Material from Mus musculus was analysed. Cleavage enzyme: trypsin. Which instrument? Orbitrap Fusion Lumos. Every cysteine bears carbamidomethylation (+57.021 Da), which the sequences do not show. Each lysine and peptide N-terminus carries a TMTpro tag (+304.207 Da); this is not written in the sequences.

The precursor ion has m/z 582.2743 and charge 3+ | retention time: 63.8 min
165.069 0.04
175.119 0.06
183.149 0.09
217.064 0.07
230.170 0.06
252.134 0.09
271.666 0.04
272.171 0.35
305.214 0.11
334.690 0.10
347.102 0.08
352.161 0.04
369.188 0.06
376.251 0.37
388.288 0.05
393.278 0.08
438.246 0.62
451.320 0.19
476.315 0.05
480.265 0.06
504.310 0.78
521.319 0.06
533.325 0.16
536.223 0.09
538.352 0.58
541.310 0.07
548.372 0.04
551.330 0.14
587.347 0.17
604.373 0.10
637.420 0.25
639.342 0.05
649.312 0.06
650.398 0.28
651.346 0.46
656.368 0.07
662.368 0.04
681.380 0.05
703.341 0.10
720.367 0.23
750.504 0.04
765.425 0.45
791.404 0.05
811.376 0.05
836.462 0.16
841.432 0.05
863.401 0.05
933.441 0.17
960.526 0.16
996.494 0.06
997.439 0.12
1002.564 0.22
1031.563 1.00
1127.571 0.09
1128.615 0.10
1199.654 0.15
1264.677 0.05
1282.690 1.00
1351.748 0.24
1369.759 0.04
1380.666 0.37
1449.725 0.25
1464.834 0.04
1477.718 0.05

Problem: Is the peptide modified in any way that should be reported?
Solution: Yes. Mods: oxidation on M3 and phosphorylation on S10.

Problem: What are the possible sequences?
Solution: AQM(+15.99)CADVLPS(+79.97)PR - 0.99

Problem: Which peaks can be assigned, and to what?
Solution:
175.12 → y1
272.17 → y2
305.21 → whole tag
347.10 → internal CAD
376.25 → b1
438.25 → y4-98
476.32 → a2
504.31 → b2
536.22 → y4
551.33 → y5-98
587.35 → b3-64
649.31 → y5
650.40 → y6-98
651.35 → b3
765.43 → y7-98
811.38 → b4
836.46 → y8-98
863.40 → y7
933.44 → b6-64
996.49 → y9-98
997.44 → b6

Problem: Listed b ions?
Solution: b1, b2, b3, b4 and b6.

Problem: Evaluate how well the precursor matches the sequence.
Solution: The calculated m/z equals 582.2743; accordingly, the error equals 0.0 ppm.